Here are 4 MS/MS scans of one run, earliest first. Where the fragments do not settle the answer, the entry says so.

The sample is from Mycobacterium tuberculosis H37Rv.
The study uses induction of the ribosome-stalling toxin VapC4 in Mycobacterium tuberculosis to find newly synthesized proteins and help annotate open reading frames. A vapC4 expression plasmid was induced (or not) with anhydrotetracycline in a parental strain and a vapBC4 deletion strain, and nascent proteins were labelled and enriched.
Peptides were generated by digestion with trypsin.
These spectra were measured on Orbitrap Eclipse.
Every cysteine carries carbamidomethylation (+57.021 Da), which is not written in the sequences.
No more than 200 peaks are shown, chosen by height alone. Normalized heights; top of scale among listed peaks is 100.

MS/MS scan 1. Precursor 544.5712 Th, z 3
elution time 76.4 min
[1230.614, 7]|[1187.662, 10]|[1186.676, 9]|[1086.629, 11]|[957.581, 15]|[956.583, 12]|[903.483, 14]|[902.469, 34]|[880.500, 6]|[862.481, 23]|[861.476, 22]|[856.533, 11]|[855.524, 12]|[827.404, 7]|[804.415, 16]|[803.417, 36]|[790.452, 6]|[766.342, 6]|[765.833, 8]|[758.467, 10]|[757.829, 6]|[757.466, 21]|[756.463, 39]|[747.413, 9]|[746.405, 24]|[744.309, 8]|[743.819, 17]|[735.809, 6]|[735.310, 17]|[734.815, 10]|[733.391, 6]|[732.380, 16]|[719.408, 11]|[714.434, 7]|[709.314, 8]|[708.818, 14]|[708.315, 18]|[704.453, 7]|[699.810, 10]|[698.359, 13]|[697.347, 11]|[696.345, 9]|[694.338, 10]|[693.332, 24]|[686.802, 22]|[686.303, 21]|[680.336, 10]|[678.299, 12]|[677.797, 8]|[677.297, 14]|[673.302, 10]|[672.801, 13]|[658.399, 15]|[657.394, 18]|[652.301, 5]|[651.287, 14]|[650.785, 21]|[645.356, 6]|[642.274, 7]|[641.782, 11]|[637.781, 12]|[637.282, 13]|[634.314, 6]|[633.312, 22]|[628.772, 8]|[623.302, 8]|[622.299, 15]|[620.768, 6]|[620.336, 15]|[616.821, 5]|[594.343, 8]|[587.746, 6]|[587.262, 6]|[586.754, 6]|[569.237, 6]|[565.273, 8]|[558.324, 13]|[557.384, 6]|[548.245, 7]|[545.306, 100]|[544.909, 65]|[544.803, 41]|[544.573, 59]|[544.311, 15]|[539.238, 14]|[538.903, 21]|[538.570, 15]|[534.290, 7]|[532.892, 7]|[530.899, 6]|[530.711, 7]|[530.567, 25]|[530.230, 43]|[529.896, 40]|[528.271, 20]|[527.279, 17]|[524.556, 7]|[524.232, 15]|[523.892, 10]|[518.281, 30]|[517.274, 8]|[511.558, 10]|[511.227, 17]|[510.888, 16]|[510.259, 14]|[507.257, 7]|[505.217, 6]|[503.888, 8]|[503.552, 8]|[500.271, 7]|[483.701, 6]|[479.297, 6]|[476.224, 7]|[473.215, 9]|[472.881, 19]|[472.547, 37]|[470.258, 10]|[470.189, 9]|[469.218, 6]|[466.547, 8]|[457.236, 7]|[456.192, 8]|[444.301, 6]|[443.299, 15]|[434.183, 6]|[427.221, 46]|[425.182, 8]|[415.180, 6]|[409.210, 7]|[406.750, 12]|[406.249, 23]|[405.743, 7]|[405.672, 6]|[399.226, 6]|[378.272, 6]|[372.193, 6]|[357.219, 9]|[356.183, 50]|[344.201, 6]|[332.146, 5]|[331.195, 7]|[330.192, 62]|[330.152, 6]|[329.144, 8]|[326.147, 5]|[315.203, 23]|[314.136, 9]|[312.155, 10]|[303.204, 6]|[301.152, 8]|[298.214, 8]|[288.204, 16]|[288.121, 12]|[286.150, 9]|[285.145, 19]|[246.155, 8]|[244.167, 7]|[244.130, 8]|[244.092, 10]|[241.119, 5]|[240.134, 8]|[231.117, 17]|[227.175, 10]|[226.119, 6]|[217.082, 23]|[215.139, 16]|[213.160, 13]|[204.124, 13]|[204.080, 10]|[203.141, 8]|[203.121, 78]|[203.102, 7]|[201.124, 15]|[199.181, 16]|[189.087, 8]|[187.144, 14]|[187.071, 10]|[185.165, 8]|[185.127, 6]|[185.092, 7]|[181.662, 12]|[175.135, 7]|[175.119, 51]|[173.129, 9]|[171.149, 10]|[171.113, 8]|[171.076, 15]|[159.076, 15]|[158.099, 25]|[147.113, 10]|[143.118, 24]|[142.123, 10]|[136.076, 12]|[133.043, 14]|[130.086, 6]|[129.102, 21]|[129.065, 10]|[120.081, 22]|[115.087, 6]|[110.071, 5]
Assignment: TDAATLAQEAGNFER and a calcium ion in place of two protons (+37.947 Da), position not fixed by the fragments - 0.40; or something unlisted - 0.60
Precursor neutral mass: 1630.692 Da
Fragment ions: imm(F) = 120.08 | y1 = 175.12 | a2 = 189.09 | b2 = 217.08 | y3²⁺ = 226.12 | b3 = 288.12 | y13³⁺ = 472.55 | y13³⁺ M+1 = 472.88 | y13³⁺ M+2 = 473.22 | y14³⁺ = 510.89 | y14³⁺ M+1 = 511.23 | y14³⁺ M+2 = 511.56 | p-H2O³⁺ = 538.57 | p-NH3³⁺ = 538.90 | p-NH3³⁺ M+1 = 539.24 | p³⁺ = 544.57 | p³⁺ M+1 = 544.91 | y4-NH3 = 548.25 | y4 = 565.27 | y10²⁺ = 586.75 | y5 = 622.30 | y5 M+1 = 623.30 | y11-NH3²⁺ = 628.77 | y11²⁺ = 637.28 | y11²⁺ M+1 = 637.78 | y12²⁺ = 672.80 | y12²⁺ M+1 = 673.30 | y6 = 693.33 | y6 M+1 = 694.34 | y13-NH3²⁺ = 699.81 | y13²⁺ = 708.32 | y13²⁺ M+1 = 708.82 | y13²⁺ M+2 = 709.31 | y14²⁺ = 765.83 | y14²⁺ M+1 = 766.34

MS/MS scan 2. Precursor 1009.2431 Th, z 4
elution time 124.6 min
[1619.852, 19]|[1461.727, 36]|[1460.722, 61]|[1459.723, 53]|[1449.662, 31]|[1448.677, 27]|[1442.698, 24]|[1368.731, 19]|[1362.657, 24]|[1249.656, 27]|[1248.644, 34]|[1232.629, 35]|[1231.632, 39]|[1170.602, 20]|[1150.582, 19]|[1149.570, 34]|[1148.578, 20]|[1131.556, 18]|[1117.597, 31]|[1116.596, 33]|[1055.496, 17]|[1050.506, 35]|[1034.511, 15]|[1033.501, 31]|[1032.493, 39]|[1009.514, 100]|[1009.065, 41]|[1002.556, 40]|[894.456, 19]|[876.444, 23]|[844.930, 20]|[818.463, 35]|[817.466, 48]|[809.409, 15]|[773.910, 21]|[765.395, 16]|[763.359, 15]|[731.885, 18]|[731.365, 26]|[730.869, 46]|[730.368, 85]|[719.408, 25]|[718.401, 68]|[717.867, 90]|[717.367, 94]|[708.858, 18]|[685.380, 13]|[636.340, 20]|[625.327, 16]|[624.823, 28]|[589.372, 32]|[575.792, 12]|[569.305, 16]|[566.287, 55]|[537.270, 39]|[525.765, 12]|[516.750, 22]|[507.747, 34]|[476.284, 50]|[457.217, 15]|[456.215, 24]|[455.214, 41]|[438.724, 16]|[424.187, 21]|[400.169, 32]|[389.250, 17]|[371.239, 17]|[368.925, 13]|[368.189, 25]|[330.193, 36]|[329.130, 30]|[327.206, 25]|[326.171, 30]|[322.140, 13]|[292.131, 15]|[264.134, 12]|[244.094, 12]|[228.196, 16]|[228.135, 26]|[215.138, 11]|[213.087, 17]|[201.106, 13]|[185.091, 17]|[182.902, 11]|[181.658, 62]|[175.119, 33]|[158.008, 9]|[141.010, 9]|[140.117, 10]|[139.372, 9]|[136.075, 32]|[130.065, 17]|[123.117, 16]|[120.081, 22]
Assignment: NAHPM(+15.99)PVLSSVVNALSAYYQDALDPMDNGQVELSTIR via the M+2 peak - 0.95
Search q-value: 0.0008
From protein: Citrate synthase 1 (gltA2, P9WPD5)
Position in protein: 130-166
Organism: Mycobacterium tuberculosis
Precursor neutral mass: 4032.943 Da (M+2 peak)
Fragment ions: imm(Y) = 136.08 | y1 = 175.12 | internal DP-CO = 185.09 | internal DP = 213.09 | internal TI = 215.14 | internal QV = 228.14 | internal QD = 244.09 | internal YQ-CO = 264.13 | internal YQ = 292.13 | internal SAY = 322.14 | internal LDP = 326.17 | y3-H2O = 371.24 | y3 = 389.25 | b8²⁺ = 438.72 | y4 = 476.28 | b10-H2O²⁺ = 516.75 | b10²⁺ = 525.77 | b11-H2O²⁺ = 566.29 | y5 = 589.37 | b12²⁺ = 624.82 | b12²⁺ M+1 = 625.33 | b14-NH3²⁺ = 708.86 | b14²⁺ = 717.37 | b14²⁺ M+1 = 717.87 | y6 = 718.40 | y6 M+1 = 719.41 | y13²⁺ = 730.37 | y13²⁺ M+1 = 730.87 | y13²⁺ M+2 = 731.37 | b7 = 763.36 | b15-NH3²⁺ = 765.40 | b15²⁺ = 773.91 | y7 = 817.47 | y7 M+1 = 818.46 | b8 = 876.44 | y9 = 1002.56 | b10-H2O = 1032.49 | b10-H2O M+1 = 1033.50 | b10-H2O M+2 = 1034.51 | b10 = 1050.51 | y10 = 1116.60 | y10 M+1 = 1117.60 | b11-H2O = 1131.56 | b11 = 1149.57 | b11 M+1 = 1150.58 | y11 = 1231.63 | y11 M+1 = 1232.63 | b12 = 1248.64 | b12 M+1 = 1249.66 | b13 = 1362.66 | y13-NH3 = 1442.70 | b27-H2O²⁺ = 1449.66 | y13 = 1459.72 | y13 M+1 = 1460.72 | y13 M+2 = 1461.73

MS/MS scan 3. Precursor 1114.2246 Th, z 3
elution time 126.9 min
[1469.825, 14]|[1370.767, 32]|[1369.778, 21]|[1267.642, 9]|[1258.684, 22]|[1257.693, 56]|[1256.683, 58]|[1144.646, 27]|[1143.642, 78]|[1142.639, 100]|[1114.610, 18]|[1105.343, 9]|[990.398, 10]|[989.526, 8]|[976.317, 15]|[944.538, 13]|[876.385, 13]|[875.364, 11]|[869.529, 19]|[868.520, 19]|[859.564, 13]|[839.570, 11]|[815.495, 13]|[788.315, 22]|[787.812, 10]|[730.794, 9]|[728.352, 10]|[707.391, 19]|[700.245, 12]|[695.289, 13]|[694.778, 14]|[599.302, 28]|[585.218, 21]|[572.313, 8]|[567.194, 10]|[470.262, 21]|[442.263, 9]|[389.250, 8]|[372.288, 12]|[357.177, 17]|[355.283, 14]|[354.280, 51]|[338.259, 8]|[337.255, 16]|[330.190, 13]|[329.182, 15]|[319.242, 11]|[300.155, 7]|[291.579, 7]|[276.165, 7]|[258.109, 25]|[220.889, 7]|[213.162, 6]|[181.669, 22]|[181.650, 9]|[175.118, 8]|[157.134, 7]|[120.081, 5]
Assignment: AADVLEEM(+15.99)DPDDAADLLAVLNPTEAELLLTR via the M+1 peak - 0.99
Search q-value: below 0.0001
From protein: Conserved protein (Rv1232c, O86315)
Position in protein: 237-267
Organism: Mycobacterium tuberculosis
Precursor neutral mass: 3339.652 Da (M+1 peak)
Fragment ions: y1 = 175.12 | b3 = 258.11 | y2 = 276.17 | internal ADL = 300.16 | a4 = 329.18 | b4 = 357.18 | y3 = 389.25 | a5 = 442.26 | b5 = 470.26 | b6 = 599.30 | b7 = 728.35 | y7 = 815.50 | y8 = 944.54 | b9 = 990.40 | y10 = 1142.64 | y10 M+1 = 1143.64 | y10 M+2 = 1144.65 | y11 = 1256.68 | y11 M+1 = 1257.69 | y12 = 1369.78

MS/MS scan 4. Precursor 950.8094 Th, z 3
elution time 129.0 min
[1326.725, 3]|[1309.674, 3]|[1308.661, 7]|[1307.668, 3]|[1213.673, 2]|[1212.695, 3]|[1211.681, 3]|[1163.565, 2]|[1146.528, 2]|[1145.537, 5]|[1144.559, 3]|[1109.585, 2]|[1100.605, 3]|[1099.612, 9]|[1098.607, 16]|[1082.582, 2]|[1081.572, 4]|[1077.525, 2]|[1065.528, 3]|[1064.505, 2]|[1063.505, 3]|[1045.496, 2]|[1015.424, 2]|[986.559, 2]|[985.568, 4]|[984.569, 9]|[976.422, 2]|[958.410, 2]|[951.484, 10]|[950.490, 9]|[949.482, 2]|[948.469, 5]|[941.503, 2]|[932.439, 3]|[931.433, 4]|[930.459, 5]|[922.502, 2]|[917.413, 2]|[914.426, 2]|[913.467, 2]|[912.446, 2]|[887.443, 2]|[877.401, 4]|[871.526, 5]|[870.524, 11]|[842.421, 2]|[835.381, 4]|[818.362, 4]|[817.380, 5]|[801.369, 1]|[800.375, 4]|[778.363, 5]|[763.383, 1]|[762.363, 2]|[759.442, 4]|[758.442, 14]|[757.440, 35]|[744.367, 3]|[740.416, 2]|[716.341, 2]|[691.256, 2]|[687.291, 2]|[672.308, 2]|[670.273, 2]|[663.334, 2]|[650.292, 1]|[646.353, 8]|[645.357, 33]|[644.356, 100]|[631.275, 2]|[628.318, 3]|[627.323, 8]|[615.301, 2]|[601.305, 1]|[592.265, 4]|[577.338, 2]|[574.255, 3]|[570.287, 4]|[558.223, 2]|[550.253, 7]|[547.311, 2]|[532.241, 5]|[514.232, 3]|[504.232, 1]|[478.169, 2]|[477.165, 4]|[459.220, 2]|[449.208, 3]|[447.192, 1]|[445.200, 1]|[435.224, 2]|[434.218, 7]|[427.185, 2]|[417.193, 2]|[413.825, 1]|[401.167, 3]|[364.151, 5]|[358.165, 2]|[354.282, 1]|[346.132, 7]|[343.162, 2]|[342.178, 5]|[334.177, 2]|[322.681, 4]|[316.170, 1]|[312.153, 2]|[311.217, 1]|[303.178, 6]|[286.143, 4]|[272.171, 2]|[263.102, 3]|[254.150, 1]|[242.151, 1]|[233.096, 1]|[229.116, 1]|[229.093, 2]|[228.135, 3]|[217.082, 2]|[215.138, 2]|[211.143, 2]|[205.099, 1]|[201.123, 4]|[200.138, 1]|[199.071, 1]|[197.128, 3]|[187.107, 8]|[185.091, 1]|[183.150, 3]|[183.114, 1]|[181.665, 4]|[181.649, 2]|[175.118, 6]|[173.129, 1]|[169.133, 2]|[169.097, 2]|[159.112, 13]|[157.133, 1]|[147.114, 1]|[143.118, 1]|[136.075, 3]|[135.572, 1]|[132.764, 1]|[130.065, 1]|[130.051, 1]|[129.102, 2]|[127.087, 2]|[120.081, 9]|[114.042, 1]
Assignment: SVFDTLDGIDVMTEDINNLLPLMQR via the M+1 peak - 0.99
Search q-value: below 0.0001
From protein: Siderophore exporter MmpL5 (mmpL5, P9WJV1)
Position in protein: 602-626
Organism: Mycobacterium tuberculosis
Precursor neutral mass: 2849.406 Da (M+1 peak)
Fragment ions: imm(F) = 120.08 | a2 = 159.11 | b2-H2O = 169.10 | y1 = 175.12 | internal LP-CO = 183.15 | b2 = 187.11 | internal TL-H2O = 197.13 | internal DT-H2O = 199.07 | internal IN-CO = 200.14 | internal LD-CO = 201.12 | internal MT-CO = 205.10 | internal LP = 211.14 | internal TL = 215.14 | internal DT = 217.08 | internal IN = 228.14 | internal NN = 229.09 | internal LD = 229.12 | internal MT = 233.10 | internal FD = 263.10 | y2 = 303.18 | b3-H2O = 316.17 | y5²⁺ = 322.68 | b3 = 334.18 | internal INN = 342.18 | internal DIN = 343.16 | internal FDT = 364.15 | internal DGID = 401.17 | y3-NH3 = 417.19 | y3 = 434.22 | y3 M+1 = 435.22 | internal DVMT = 447.19 | b4 = 449.21 | internal MTED = 477.17 | internal MTED M+1 = 478.17 | b5-H2O = 532.24 | y4 = 547.31 | b5 = 550.25 | y5-NH3 = 627.32 | y5 = 644.36 | y5 M+1 = 645.36 | b6 = 663.33 | y6-NH3 = 740.42 | y6 = 757.44 | y6 M+1 = 758.44 | y6 M+2 = 759.44 | b7 = 778.36 | b8-H2O = 817.38 | b8 = 835.38 | y7 = 870.52 | y7 M+1 = 871.53 | b9-H2O = 930.46 | b9 = 948.47 | y8 = 984.57 | y8 M+1 = 985.57 | b10-H2O = 1045.50 | b10 = 1063.51 | b10 M+1 = 1064.51 | y9-NH3 = 1081.57 | y9-NH3 M+1 = 1082.58 | y9 = 1098.61 | y9 M+1 = 1099.61 | y9 M+2 = 1100.61 | b11-H2O = 1144.56 | y10 = 1211.68 | y11 = 1326.73